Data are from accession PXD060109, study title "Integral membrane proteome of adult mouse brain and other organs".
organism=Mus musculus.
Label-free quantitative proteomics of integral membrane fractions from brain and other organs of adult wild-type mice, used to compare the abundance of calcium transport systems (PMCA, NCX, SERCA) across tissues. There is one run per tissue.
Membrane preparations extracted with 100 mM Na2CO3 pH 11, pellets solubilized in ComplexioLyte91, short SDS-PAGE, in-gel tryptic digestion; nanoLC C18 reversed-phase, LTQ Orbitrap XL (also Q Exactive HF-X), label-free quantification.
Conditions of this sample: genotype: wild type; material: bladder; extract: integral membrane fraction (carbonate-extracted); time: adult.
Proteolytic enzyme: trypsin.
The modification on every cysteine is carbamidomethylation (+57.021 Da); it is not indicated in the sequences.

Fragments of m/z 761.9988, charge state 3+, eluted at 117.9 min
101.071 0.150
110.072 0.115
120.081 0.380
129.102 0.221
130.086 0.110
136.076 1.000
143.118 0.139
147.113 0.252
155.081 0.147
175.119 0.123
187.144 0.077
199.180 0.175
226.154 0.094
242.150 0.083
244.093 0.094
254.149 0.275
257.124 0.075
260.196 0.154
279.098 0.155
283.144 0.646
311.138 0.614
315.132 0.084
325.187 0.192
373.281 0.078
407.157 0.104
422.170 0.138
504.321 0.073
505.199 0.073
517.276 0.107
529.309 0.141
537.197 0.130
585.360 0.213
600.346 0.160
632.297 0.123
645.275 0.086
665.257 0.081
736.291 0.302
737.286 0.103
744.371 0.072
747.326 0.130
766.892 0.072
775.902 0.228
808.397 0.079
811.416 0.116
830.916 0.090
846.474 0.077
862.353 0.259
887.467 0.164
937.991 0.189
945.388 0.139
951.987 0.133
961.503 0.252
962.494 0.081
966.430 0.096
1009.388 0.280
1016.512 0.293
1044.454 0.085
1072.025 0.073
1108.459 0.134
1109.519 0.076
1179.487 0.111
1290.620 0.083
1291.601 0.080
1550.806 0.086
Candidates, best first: {"[Gln->pyro-Glu]-QFYDQALQQAVM[Oxidation]DDDANNAK": 0.99}
Modified residues: cyclisation to pyroglutamate on the N-terminus and oxidation on M12
Theoretical neutral mass: 2282.9750 Da
Share of listed intensity explained: 42%
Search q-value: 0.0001
Taxon: Mus musculus
Neutral mass: 2282.975 Da
Residues the ladder does not order: Q1-Y3, L7-Q9, A16-A19
Assignments: 147.113 y1 | 517.276 y5 | 632.297 y6 | 747.326 y7 | 862.353 y8 | 1009.388 y9 | 505.199 y9^2 | 1108.459 y10 | 1179.487 y11 | 422.170 b3 | 537.197 b4 | 665.257 b5 | 736.291 b6 | 129.102 y1-H2O | 130.086 y1-NH3 | 945.388 y9-CH4SO | 1044.454 y10-CH4SO | 645.275 y12-H2O^2 | 315.132 int. DQA | 407.157 int. YDQ | 101.071 Q immonium | 120.081 F immonium | 136.076 Y immonium